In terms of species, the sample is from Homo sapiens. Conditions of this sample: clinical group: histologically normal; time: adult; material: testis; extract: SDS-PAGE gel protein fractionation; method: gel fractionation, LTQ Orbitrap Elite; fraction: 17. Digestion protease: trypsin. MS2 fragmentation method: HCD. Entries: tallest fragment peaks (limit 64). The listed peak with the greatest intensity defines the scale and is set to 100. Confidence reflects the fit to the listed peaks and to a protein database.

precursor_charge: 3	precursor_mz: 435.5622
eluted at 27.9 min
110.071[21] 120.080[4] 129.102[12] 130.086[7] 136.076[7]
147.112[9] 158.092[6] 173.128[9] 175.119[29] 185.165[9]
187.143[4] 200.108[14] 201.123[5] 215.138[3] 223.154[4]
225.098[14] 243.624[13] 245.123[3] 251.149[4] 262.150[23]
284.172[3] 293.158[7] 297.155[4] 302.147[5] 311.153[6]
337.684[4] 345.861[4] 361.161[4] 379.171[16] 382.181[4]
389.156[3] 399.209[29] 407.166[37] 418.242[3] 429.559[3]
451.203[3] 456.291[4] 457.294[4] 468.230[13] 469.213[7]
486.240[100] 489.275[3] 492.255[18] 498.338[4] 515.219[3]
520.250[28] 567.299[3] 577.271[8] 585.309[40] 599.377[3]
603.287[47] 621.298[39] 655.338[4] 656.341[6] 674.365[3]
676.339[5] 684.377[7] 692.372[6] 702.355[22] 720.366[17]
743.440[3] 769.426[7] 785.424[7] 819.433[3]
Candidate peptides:
1. (pyro)-QGTHITVVSHSR [confident, 99%]
Monoisotopic mass: 1303.6633 Da
Bonds covered: 9 of 11
Order not fixed by the main ion series: Q1-T3
Marked peaks: y1 175.119; y2 262.150; y3 399.209; y3²⁺ 200.108; y4 486.240; y4²⁺ 243.624; y5 585.309; y5²⁺ 293.158; y6 684.377; y7 785.424; y9³⁺ 345.861; b4 407.166; b5 520.250; b6 621.298; b6²⁺ 311.153; b7 720.366; b8 819.433; y1-NH3 158.092; y2-NH3 245.123; y3-NH3 382.181; y4-H2O 468.230; y4-NH3 469.213; y5-H2O 567.299; b4-H2O 389.156; b6-H2O 603.287; b6-H2O²⁺ 302.147; b7-H2O 702.355; a4 379.171; a5 492.255; a7 692.372; parent-H2O³⁺ 429.559; int TV-CO 173.128; int IT-CO 187.143; int TV 201.123; int IT 215.138; int HI-CO 223.154; int SH 225.098; int HI 251.149; imm. H 110.071